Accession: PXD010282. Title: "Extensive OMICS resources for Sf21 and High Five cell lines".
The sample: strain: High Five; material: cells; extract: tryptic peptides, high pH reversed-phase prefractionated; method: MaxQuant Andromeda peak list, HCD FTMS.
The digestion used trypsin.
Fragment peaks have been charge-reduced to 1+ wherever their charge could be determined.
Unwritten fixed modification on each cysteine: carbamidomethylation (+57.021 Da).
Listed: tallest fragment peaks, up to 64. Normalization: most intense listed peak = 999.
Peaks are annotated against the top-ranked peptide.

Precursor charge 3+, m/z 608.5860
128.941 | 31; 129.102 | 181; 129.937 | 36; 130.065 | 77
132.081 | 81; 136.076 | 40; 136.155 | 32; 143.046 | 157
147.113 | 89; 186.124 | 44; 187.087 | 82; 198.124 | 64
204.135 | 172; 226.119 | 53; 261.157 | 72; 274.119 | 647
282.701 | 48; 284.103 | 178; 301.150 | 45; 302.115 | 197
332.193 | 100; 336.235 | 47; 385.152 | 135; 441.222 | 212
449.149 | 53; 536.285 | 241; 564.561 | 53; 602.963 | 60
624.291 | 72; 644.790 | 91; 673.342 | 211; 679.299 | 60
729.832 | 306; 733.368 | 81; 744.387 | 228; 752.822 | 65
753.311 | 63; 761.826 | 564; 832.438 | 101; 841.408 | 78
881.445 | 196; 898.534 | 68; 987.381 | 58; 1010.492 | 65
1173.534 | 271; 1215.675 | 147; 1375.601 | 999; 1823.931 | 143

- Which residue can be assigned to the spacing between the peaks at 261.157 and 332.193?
  Subtraction gives 71.036, which matches the residue mass of alanine (A) (71.037).

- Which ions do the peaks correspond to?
  147.113: y1 +K, 204.135: y2 +G, 261.157: y3 +G, 332.193: y4 +A, 536.285: y6 +GF, 673.342: y7 +H, 744.387: y8 +A, 881.445: y9 +H, 441.222: y9^2, 1010.492: y10 +E, 1173.534: y11 +Y, 644.790: y12^2 +D, 1375.601: y13 +S, 761.826: y14^2 +M[Oxidation], 302.115: b2 +DW, 449.149: b3 +M[Oxidation], 129.102: y1-18, 186.124: y2-18, 679.299: y13-18^2, 752.822: y14-18^2, 753.311: y14-17^2, 284.103: b2-18, 385.152: b3-64, 274.119: a2, 136.076: imm Y

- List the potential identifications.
  * DWM[Oxidation]SDYEHAHGFAGGK (firm)

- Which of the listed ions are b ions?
  b2 and b3.

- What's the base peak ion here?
  The signal at m/z 1375.601 corresponds to y13, namely the last 13 residues (SDYEHAHGFAGGK), charge 1+.